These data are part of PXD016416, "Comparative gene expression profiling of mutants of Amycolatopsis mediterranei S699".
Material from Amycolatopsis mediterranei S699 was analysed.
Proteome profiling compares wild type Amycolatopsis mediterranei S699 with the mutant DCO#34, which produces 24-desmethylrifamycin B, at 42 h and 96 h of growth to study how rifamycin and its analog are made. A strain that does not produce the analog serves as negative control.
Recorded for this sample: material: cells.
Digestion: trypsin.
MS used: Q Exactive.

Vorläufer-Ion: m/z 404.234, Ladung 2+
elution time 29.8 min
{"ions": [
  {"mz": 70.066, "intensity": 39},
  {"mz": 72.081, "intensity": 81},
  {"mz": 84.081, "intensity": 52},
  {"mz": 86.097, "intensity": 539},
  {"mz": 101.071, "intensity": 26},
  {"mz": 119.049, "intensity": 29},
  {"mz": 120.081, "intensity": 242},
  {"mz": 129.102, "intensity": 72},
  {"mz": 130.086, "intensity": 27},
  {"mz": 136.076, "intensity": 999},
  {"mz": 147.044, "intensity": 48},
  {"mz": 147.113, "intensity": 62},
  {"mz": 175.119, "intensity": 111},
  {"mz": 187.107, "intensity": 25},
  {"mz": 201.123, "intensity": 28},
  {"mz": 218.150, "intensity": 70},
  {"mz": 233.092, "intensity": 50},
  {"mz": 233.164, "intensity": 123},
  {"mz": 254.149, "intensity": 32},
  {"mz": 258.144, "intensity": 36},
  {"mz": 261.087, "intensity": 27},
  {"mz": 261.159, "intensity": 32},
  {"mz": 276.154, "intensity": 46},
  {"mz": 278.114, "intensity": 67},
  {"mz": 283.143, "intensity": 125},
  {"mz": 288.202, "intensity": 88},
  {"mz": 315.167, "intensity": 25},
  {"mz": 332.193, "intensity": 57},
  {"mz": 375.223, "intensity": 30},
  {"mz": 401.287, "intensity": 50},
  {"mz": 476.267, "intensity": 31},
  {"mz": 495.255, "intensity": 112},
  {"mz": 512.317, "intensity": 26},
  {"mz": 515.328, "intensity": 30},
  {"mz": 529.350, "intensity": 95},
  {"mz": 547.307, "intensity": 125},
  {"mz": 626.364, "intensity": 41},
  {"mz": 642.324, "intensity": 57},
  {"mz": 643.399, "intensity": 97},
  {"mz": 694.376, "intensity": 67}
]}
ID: IFATVEK
Confidence: 99%
Mods: none; Monoisotopic mass: 806.4538 Da; Organism: Amycolatopsis mediterranei; Precursor neutral mass: 806.453 Da
Peak annotations:
147.113 y1
276.154 y2
375.223 y3
476.267 y4
547.307 y5
694.376 y6
261.159 b2
332.193 b3
129.102 y1-H2O
130.086 y1-NH3
258.144 y2-H2O
233.164 a2
72.081 immonium V
84.081 immonium K-NH3
86.097 immonium L/I
120.081 immonium F